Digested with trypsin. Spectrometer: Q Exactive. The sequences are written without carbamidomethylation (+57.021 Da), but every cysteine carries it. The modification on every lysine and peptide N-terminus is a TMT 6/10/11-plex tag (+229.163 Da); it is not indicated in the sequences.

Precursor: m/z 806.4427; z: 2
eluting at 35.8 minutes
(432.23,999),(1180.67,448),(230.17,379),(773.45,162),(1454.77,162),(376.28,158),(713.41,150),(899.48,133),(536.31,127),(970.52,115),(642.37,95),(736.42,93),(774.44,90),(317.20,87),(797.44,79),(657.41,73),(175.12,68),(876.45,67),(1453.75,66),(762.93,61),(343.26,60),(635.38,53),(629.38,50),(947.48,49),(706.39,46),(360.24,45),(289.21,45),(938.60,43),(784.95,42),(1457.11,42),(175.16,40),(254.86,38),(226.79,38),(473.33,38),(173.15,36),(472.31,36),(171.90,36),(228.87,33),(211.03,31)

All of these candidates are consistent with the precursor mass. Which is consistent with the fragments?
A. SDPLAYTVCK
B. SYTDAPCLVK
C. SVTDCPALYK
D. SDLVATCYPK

A

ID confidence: 0.99
Fragment assignments: 230.17 = intact tag, 289.21 = a1, 317.20 = b1, 376.28 = y1, 432.23 = b2, 536.31 = y2, 635.38 = y3, 642.37 = b4, 713.41 = b5, 736.42 = y4, 797.44 = p-H2O(2+), 876.45 = b6, 899.48 = y5, 970.52 = y6, 1180.67 = y8